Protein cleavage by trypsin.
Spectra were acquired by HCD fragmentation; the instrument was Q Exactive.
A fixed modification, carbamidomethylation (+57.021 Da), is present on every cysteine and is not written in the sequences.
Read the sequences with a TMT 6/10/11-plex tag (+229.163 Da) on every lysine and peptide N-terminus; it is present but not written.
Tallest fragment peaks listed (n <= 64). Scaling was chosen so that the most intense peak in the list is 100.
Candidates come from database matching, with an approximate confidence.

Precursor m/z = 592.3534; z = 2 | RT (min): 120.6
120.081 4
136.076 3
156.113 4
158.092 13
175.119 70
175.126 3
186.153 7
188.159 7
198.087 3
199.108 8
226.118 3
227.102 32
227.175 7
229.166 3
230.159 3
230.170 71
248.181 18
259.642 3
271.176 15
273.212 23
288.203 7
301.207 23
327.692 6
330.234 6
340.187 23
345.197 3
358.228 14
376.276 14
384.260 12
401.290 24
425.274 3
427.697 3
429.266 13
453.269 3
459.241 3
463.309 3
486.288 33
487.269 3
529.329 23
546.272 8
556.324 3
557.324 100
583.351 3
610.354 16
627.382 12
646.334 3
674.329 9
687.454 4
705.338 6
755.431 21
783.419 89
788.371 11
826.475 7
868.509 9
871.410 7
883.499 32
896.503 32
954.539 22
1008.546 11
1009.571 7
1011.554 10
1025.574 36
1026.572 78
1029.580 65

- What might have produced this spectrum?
  AGAGAPELLR [high, 99%]

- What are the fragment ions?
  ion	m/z
y1 +R	175.119
y2 +L	288.203
y3 +L	401.290
y5 +PE	627.382
y8 +AGA	826.475
y9 +G	883.499
b1 +A	301.207
b2 +G	358.228
b3 +A	429.266
b4 +G	486.288
b5 +A	557.324
b7 +PE	783.419
b8 +L	896.503
y1-NH3	158.092
y2-NH3	271.176
y3-NH3	384.260
y5-NH3	610.354
a1	273.212
a2	330.234
a5	529.329
a8	868.509
parent-H2O^2	583.351
int. PE-CO	199.108
int. GAP	226.118
int. PE	227.102
int. LL	227.175
int. PEL	340.187
int. PELL	453.269
whole tag	230.170

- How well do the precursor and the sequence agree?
  Since the calculated m/z is 592.3535, the error works out to -0.1 ppm.

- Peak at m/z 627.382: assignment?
  m/z 627.382 corresponds to y5, i.e. the last 5 residues (PELLR), charge 1+.

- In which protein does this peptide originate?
  Nuclear factor NF-kappa-B p100 subunit (NFKB2, Q00653), residues 570 to 579.